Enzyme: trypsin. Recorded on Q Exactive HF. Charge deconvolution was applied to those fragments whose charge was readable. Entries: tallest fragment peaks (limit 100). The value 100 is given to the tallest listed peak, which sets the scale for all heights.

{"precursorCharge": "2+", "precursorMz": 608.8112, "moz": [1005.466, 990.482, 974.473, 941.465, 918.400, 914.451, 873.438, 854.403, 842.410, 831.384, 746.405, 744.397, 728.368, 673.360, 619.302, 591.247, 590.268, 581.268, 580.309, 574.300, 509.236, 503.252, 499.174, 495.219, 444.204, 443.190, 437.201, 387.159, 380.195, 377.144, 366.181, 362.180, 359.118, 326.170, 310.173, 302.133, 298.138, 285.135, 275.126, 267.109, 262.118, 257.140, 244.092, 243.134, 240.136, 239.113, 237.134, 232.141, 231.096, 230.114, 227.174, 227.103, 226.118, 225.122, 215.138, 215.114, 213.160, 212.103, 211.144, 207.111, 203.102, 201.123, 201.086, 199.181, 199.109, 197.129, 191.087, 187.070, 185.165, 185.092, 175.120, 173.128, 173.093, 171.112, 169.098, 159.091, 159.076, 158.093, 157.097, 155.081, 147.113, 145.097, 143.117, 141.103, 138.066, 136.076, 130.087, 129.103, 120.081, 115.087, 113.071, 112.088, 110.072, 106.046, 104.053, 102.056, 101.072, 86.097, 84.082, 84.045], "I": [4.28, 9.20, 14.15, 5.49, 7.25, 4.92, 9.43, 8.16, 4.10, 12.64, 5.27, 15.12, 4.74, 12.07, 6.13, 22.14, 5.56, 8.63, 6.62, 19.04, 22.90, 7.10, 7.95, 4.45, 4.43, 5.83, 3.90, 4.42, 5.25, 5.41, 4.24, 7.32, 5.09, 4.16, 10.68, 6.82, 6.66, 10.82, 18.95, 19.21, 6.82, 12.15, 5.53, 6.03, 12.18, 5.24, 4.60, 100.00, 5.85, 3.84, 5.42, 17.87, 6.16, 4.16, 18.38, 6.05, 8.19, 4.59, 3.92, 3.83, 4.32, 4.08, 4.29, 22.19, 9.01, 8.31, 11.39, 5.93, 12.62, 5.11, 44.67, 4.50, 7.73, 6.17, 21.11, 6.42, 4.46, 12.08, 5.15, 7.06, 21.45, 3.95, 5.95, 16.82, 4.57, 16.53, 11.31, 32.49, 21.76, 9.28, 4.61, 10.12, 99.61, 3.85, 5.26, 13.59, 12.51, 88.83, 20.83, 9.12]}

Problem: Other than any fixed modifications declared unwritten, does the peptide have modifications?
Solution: No modification to report.

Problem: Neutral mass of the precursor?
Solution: 1215.608 Da, which is the difference m/z − 1.00728 multiplied by 2.

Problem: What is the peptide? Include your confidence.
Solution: ELTEAVAAAEGR
Confidence: 99%

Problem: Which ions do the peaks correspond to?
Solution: y1 = 175.120, y2 = 232.141, y5 = 503.252, y6 = 574.300, y7 = 673.360, y8 = 744.397, y9 = 873.438, y10 = 974.473, b2 = 243.134, y1-NH3 = 158.093, y2-NH3 = 215.114, b2-H2O = 225.122, b3-H2O = 326.170, a1 = 102.056, a2 = 215.138, internal TEA = 302.133, imm E-H2O = 84.045, imm L/I = 86.097, imm R-NH3 = 112.088

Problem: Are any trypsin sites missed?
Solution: Missed cleavages: none.

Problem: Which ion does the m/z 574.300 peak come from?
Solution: The m/z 574.300 peak is y6, meaning the last 6 residues (AAAEGR), charge 1+.

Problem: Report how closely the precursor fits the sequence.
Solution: Theory gives m/z 608.8120; the error is then -1.4 ppm.

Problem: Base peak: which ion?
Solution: The peak at m/z 232.141 is the ion y2, which here means the last 2 residues (GR), charge 1+.